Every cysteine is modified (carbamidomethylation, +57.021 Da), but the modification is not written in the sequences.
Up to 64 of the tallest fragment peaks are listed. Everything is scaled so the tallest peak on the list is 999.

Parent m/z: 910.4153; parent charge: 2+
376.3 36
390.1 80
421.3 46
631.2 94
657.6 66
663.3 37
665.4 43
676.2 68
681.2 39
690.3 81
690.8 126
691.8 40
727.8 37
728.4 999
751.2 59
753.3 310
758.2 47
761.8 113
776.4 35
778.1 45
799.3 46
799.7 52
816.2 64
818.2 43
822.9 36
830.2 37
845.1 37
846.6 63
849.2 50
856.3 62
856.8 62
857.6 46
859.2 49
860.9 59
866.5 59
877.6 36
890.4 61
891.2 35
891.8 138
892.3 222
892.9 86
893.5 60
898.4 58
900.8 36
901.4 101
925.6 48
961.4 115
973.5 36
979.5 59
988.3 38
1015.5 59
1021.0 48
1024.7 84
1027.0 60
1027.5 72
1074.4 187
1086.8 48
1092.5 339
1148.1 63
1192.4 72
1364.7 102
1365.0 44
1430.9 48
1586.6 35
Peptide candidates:
#1 LAISAGDDDYAPPGGGESK, 0.90
Molecular formula: C77H118N20O31 | Theoretical neutral mass: 1818.8272 Da | Precursor mass error: -6.1 ppm | Share of listed intensity explained: 36% | Protein match: Phosphoglycerate mutase (2,3-diphosphoglycerate-dependent) (AB1Y20_021332, A0AB34JLS1) | Organism: Prymnesium parvum | Order taken from the database: L1-I3, S4-A5, G6-Y10, P13-E17, S18-K19
Assigned peaks:
376.3 36 n/a
390.1 80 n/a
421.3 46 n/a
631.2 94 y7+
657.6 66 n/a
663.3 37 n/a
665.4 43 n/a
676.2 68 n/a
681.2 39 n/a
690.3 81 n/a
690.8 126 n/a
691.8 40 n/a
727.8 37 n/a
728.4 999 y8+
751.2 59 n/a
753.3 310 n/a
758.2 47 n/a
761.8 113 y16++
776.4 35 n/a
778.1 45 n/a
799.3 46 y9+
799.7 52 n/a
816.2 64 n/a
818.2 43 n/a
822.9 36 n/a
830.2 37 n/a
845.1 37 n/a
846.6 63 n/a
849.2 50 n/a
856.3 62 n/a
856.8 62 n/a
857.6 46 n/a
859.2 49 n/a
860.9 59 n/a
866.5 59 n/a
877.6 36 n/a
890.4 61 n/a
891.2 35 n/a
891.8 138 n/a
892.3 222 n/a
892.9 86 n/a
893.5 60 n/a
898.4 58 n/a
900.8 36 n/a
901.4 101 prec-H2O++
925.6 48 n/a
961.4 115 n/a
973.5 36 n/a
979.5 59 n/a
988.3 38 n/a
1015.5 59 n/a
1021.0 48 n/a
1024.7 84 n/a
1027.0 60 n/a
1027.5 72 n/a
1074.4 187 b11-H2O+
1086.8 48 n/a
1092.5 339 b11+
1148.1 63 n/a
1192.4 72 n/a
1364.7 102 y14+
1365.0 44 n/a
1430.9 48 n/a
1586.6 35 b17+

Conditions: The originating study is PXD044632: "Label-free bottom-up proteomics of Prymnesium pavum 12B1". The specimen is from Prymnesium parvum. The sample: strain: 12B1; material: lyophilized cell pellet; extract: tryptic peptides (urea/SDS lysate). Protease for the digest: trypsin. Fragmentation: CID; instrument: Orbitrap Fusion. Low-resolution MS/MS; allow 0.5 m/z on fragment masses.